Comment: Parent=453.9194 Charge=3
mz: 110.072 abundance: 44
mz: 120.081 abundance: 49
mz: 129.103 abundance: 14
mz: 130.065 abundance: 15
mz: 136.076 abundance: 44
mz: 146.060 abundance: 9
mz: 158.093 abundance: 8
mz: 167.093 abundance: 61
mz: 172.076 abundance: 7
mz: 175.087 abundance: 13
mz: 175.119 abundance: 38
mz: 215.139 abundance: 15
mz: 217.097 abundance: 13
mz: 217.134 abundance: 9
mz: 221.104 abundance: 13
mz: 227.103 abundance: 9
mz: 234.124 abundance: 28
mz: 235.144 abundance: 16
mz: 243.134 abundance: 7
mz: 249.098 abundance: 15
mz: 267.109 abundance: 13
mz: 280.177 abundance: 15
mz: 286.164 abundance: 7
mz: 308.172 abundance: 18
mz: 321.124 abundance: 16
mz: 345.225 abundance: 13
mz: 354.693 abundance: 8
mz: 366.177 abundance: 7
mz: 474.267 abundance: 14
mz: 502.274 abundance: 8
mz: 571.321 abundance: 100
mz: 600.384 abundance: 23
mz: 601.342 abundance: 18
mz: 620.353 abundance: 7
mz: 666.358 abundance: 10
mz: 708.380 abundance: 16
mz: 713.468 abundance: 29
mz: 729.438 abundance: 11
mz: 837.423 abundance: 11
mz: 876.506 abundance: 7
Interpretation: ITGDPFKVQQAR
Certainty: almost certain, 99%
Modified residues: none; Calculated mass: 1358.7306 Da; Mass error: +4.2 ppm; Intensity explained: 20%; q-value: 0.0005; Source protein: Far upstream element (FUSE) binding protein 3 (Fubp3, Q3TIX6); Taxon: Mus musculus; Observed mass: 1358.736 Da; Residues whose order the peaks leave open: I1-T2, G3-P5, Q9-A11
Peak assignments: 120.081 imm(F), 158.093 y1-NH3, 175.119 y1, 215.139 b2, 502.274 y4, 601.342 y5, 729.438 y6, 876.506 y7

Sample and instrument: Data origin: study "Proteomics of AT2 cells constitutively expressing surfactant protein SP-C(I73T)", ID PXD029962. Origin (species): Mus musculus. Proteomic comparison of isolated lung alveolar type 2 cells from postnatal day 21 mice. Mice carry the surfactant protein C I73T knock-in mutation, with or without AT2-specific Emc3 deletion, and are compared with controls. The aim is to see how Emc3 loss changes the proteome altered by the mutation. Experimental condition: strain: C57BL/6J; material: isolated lung alveolar type 2 cells; genotype: Sftpc I73T knock-in (I73T/CreERT). Digestion of the proteins employed trypsin. These are HCD spectra acquired on Q Exactive HF.